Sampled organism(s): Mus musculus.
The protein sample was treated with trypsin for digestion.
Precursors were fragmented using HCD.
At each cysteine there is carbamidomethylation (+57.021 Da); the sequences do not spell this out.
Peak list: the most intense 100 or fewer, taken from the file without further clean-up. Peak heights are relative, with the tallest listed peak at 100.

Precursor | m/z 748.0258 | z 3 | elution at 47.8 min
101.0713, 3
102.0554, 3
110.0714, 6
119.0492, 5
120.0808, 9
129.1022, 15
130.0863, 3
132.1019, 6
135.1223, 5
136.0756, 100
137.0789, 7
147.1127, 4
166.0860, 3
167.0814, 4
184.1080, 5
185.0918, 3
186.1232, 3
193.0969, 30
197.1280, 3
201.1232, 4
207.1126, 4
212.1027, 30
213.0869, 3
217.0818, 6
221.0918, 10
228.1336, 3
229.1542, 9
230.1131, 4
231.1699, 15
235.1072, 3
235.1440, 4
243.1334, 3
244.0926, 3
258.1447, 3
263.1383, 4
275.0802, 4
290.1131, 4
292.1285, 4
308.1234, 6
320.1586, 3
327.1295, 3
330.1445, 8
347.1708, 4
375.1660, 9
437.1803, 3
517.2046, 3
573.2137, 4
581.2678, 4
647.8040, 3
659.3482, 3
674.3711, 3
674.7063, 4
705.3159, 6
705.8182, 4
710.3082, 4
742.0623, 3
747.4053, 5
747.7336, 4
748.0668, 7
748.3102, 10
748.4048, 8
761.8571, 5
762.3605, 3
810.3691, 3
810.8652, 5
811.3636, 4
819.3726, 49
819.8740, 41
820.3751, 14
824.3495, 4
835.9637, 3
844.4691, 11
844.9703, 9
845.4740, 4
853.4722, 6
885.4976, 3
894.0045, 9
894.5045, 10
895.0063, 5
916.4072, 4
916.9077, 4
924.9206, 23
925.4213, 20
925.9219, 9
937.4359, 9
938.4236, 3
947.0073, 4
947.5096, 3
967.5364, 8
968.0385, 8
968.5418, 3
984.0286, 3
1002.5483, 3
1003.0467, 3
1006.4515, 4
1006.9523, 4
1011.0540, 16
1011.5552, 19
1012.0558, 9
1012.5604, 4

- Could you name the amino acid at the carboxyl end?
  Leucine or isoleucine, i.e. L/I.

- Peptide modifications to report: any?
  Modifications to report: none.

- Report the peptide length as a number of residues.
  Number of residues: 20.

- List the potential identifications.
  TDLNHENLKGGDDLDPNYVL - secure, 99%

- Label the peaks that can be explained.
  132.1019 y1 +L
231.1699 y2 +V
217.0818 b2 +TD
581.2678 b5 +LNH
710.3082 b6 +E
824.3495 b7 +N
937.4359 b8 +L
647.8040 b12^2
705.3159 b13^2 +D
761.8571 b14^2 +L
819.3726 b15^2 +D
924.9206 b17^2 +PN
1006.4515 b18^2 +Y
810.3691 b15-H2O^2
810.8652 b15-NH3^2
916.4072 b17-NH3^2
184.1080 internal PN-CO
185.0918 internal DP-CO
186.1232 internal KG
212.1027 internal PN
213.0869 internal DP
228.1336 internal LN
235.1440 internal YV-CO
244.0926 internal EN
263.1383 internal YV
327.1295 internal DPN
375.1660 internal PNY
102.0554 immonium E
110.0714 immonium H
136.0756 immonium Y
137.0789 immonium Y M+1
705.8182 b13^2 M+1
762.3605 b14^2 M+1
811.3636 b15-NH3^2 M+1
819.8740 b15^2 M+1
820.3751 b15^2 M+2
916.9077 b17-NH3^2 M+1
925.4213 b17^2 M+1
925.9219 b17^2 M+2
1006.9523 b18^2 M+1

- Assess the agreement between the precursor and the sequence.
  We calculate m/z 748.0256, so the error is +0.3 ppm.

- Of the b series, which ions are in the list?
  b2, b5, b6, b7, b8, b12, b13, b14, b15, b17 and b18.